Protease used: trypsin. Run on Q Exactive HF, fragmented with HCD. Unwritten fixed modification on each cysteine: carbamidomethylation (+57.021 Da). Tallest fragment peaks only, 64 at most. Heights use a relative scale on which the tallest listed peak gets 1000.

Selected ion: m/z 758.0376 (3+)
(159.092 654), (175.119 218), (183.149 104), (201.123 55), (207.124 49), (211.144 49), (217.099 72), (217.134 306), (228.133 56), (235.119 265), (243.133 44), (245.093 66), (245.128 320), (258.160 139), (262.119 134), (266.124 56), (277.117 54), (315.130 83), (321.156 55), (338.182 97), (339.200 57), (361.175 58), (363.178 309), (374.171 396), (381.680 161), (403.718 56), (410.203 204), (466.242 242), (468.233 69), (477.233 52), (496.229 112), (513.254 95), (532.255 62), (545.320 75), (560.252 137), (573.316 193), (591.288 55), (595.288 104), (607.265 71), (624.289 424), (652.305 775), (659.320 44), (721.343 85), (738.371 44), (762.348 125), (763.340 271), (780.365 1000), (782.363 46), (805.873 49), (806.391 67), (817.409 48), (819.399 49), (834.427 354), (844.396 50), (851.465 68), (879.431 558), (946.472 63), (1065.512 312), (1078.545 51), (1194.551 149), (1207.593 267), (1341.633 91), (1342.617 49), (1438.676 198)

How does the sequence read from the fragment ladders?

Precursor (3+) at m/z 758.0376: neutral mass 2271.091 Da.

Series: y; read from: C-terminus; start: water plus a proton (19.018):
y1 175.119: +156.101 = R
y2 338.182: +163.063 = Y
y3 466.242: +128.060 = Q
y4 595.288: +129.046 = E
y5 652.305: +57.017 = G
y6 780.365: +128.060 = Q
y7 879.431: +99.066 = V
y8 1065.512: +186.081 = W
y9 1194.551: +129.039 = E
y10 1341.633: +147.082 = F
y11 1438.676: +97.043 = P
Remainder from the last y ion to MH+: 833.42 = an unread stretch

b ladder from the N-terminus, baseline proton = 1.007:
b2 262.119: +261.112 = maybe F + N; order not shown
b4 496.229: +234.110 = maybe A + Y, or F + S, or H + P; order not shown
b5 624.289: +128.060 = Q
b6 721.343: +97.054 = P
b7 834.427: +113.084 = L/I
b9 1078.545: +244.118 = maybe F + P, or L/I + M; order not shown
b10 1207.593: +129.048 = E

So far the sequence reads <261.112><234.110>QPLPFEWVQGEQYR, with masses in place of the unread parts. I and L are not distinguished.

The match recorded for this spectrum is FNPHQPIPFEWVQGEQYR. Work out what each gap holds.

261.112 = FN (calculated 261.111)
234.110 = PH (calculated 234.112)
Its calculated mass is 2271.086 Da, and the precursor gives 2271.091.

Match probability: 0.99
Interpreted peaks: 159.092 [imm. W] | 175.119 [y1] | 183.149 [int PI-28] | 207.124 [int PH-28] | 211.144 [int PI] | 217.134 [int PF-28] | 228.133 [int VQ] | 235.119 [int PH] | 245.093 [b2-17] | 245.128 [int PF] | 262.119 [b2] | 266.124 [int HQ] | 277.117 [int FE] | 315.130 [int QGE] | 321.156 [y2-17] | 338.182 [y2] | 361.175 [b6^2+] | 363.178 [int PHQ] | 374.171 [int PFE] | 381.680 [y6-18^2+] | 466.242 [y3] | 468.233 [a4] | 496.229 [b4] | 560.252 [int PFEW] | 573.316 [int PHQPI] | 595.288 [y4] | 607.265 [b5-17] | 624.289 [b5] | 652.305 [y5] | 659.320 [int PFEWV] | 721.343 [b6] | 762.348 [y6-18] | 763.340 [y6-17] | 780.365 [y6] | 834.427 [b7] | 879.431 [y7] | 1065.512 [y8] | 1078.545 [b9] | 1194.551 [y9] | 1207.593 [b10] | 1341.633 [y10] | 1438.676 [y11]